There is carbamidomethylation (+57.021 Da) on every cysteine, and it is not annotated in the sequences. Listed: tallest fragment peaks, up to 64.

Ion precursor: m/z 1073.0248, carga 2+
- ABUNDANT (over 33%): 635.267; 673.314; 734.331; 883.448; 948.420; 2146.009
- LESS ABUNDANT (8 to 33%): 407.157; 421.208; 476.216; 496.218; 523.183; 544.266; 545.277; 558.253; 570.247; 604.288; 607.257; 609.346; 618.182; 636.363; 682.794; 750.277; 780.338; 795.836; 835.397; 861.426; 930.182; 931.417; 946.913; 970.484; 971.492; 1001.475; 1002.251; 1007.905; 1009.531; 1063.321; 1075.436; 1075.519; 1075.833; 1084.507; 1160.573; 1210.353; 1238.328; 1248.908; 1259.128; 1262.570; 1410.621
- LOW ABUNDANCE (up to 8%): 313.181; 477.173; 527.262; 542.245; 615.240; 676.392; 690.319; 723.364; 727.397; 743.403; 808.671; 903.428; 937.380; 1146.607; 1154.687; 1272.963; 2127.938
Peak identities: {"544.266": "y5+", "673.314": "y6+", "883.448": "y8+", "970.484": "y9+", "1084.507": "y10+", "407.157": "b4+", "635.267": "b6+", "734.331": "b7+", "948.420": "b9+", "1262.570": "b12+", "861.426": "y16-NH3++", "971.492": "y9+ iso1"}
Possible identities:
- DGYADIVDVLNSPLEGPDQK 90%
PTMs: none
Formula: C93H145N23O35
Mass error: +3.6 ppm
Share of listed intensity explained: 35%
Bond coverage: 9 of 19
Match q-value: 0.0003
Precursor neutral mass: 2144.035 Da

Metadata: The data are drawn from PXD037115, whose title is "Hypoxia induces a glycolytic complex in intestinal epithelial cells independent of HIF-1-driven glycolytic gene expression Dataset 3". In terms of species, the sample is from Homo sapiens. Sample conditions: strain: Caco-2; material: cells. Proteolysis: trypsin. Data acquired on Q Exactive. The peak lists were processed by MaxQuant, which moves fragments of known charge to their 1+ m/z.